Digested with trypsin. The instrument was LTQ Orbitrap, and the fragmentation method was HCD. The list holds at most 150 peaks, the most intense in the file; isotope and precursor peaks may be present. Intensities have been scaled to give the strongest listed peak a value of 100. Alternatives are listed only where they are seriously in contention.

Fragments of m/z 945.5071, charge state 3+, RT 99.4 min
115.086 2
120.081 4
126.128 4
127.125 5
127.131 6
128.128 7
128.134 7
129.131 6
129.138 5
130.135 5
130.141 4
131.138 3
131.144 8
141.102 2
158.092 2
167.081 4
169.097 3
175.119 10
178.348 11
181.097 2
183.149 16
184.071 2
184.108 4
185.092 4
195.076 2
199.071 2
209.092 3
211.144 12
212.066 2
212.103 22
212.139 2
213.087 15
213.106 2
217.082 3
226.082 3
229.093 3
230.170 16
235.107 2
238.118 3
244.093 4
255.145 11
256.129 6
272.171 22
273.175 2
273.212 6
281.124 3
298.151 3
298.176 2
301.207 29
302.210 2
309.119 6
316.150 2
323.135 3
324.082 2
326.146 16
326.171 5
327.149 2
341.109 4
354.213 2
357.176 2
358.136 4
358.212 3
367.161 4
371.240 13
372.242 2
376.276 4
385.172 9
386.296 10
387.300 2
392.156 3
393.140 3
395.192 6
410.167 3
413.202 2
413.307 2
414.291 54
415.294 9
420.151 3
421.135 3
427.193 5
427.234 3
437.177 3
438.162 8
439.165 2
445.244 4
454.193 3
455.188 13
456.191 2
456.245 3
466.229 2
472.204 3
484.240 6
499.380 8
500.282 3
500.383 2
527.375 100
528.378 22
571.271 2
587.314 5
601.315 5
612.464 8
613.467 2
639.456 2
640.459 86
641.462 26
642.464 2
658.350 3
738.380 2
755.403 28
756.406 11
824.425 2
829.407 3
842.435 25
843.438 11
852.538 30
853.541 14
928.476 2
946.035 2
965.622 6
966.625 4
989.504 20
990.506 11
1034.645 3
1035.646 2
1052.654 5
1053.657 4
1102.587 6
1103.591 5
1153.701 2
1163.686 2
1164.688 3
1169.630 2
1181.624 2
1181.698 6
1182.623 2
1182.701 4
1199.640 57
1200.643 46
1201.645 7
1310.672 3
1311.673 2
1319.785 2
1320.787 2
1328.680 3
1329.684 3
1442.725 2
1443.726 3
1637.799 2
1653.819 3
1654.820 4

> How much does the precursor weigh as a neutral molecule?
First m/z − 1.00728, then × 3: 2833.499 Da.

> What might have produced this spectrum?
[TMT6plex]-AILLPDLSEPNNEPLFSPASEVPR (0.99)

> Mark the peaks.
mz,ion
120.081,Imm-F
126.128,reporter ion
127.125,reporter ion
127.131,reporter ion
128.128,reporter ion
128.134,reporter ion
129.131,reporter ion
129.138,reporter ion
130.135,reporter ion
130.141,reporter ion
131.138,reporter ion
131.144,reporter ion
141.102,int(PA-CO)
158.092,y(1)-NH3
167.081,int(SP-H2O)
169.097,int(PA)
175.119,y(1)
183.149,int(LP-CO)
184.108,int(PN-CO)
185.092,int(SP)
199.071,int(SE-H2O)
211.144,int(LP)
212.103,int(PN)
213.087,int(PD)
213.106,int(PN) M+1
217.082,int(SE)
226.082,int(NE-H2O)
229.093,int(NN)
230.170,cleaved tag
235.107,int(FS)
238.118,int(SPA-H2O)
244.093,int(NE)
255.145,y(2)-NH3
256.129,int(SPA)
272.171,y(2)
273.175,y(2) M+1
273.212,a(1)
301.207,b(1)
302.210,b(1) M+1
316.150,int(DLS)
326.146,int(PNN)
326.171,int(LPD)
327.149,int(PNN) M+1
354.213,y(3)-NH3
358.136,int(NNE)
358.212,int(PLF)
371.240,y(3)
372.242,y(3) M+1
385.172,int(PASE)
386.296,a(2)
387.300,a(2) M+1
413.202,int(PDLS)
414.291,b(2)
415.294,b(2) M+1
445.244,int(PLFS)
455.188,int(EPNN)
456.191,int(EPNN) M+1
484.240,int(PASEV)
499.380,a(3)
500.282,y(4)
500.383,a(3) M+1
527.375,b(3)
528.378,b(3) M+1
587.314,y(5)
612.464,a(4)
613.467,a(4) M+1
640.459,b(4)
641.462,b(4) M+1
642.464,b(4) M+2
658.350,y(6)
738.380,y(7)-NH3
755.403,y(7)
756.406,y(7) M+1
824.425,y(8)-H2O
842.435,y(8)
843.438,y(8) M+1
852.538,b(6)
853.541,b(6) M+1
965.622,b(7)
966.625,b(7) M+1
989.504,y(9)
990.506,y(9) M+1
1034.645,b(8)-H2O
1035.646,b(8)-H2O M+1
1052.654,b(8)
1053.657,b(8) M+1
1102.587,y(10)
1103.591,y(10) M+1
1153.701,a(9)
1163.686,b(9)-H2O
1164.688,b(9)-H2O M+1
1181.624,y(11)-H2O
1181.698,b(9)
1182.623,y(11)-NH3
1182.701,b(9) M+1
1199.640,y(11)
1200.643,y(11) M+1
1201.645,y(11) M+2
1310.672,y(12)-H2O
1311.673,y(12)-H2O M+1
1328.680,y(12)
1329.684,y(12) M+1
1442.725,y(13)
1443.726,y(13) M+1
1653.819,y(15)
1654.820,y(15) M+1

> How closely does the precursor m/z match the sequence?
Computed m/z 945.5094, giving -2.5 ppm error.

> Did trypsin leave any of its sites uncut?
No site was missed.

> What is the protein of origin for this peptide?
Protein ELYS (AHCTF1, Q8WYP5, Homo sapiens), residues 2104 to 2127.

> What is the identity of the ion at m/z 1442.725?
The annotation at m/z 1442.725 is y(13), which stands for the last 13 residues (NEPLFSPASEVPR), charge 1+.